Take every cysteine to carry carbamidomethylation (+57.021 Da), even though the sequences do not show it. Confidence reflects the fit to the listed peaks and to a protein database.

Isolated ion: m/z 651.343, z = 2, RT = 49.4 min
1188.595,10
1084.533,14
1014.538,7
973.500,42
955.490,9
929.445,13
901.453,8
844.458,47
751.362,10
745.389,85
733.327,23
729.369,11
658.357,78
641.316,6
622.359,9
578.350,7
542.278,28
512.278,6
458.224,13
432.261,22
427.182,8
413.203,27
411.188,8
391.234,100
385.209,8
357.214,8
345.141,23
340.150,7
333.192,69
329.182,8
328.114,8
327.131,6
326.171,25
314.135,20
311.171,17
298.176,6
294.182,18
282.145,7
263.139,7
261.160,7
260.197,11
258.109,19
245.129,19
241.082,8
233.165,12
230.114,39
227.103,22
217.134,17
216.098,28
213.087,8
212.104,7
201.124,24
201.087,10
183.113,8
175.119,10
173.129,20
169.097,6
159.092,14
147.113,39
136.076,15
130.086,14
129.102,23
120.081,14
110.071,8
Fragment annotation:
147.113  y1+
333.192  y2+
432.261  y3+
658.357  y5+
745.389  y6+
844.458  y7+
973.500  y8+
1188.595  y10+
201.124  b2+
329.182  b3+
458.224  b4+
129.102  y1-H2O+
130.086  y1-NH3+
955.490  y8-H2O+
1084.533  y9-NH3+
542.278  y9-H2O++
183.113  b2-H2O+
311.171  b3-H2O+
173.129  a2+
216.098  internal SQ
227.103  internal PE
230.114  internal QE-CO
258.109  internal QE
314.135  internal SPE
326.171  internal PEV
327.131  internal SQE-H2O
345.141  internal SQE
413.203  internal EVSP
159.092  imm. W
Top candidate: LSQEVSPEVWK [near certain, 99%]
Modifications: none
Monoisotopic mass: 1300.6663 Da
Explained intensity: 64%
Bond coverage: 9 of 10
Source protein: Acylglycerol kinase, mitochondrial (AGK, Q53H12)
Position in protein: 294-304
Neutral mass: 1300.671 Da

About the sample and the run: Species: Homo sapiens. Peptides were fragmented with HCD.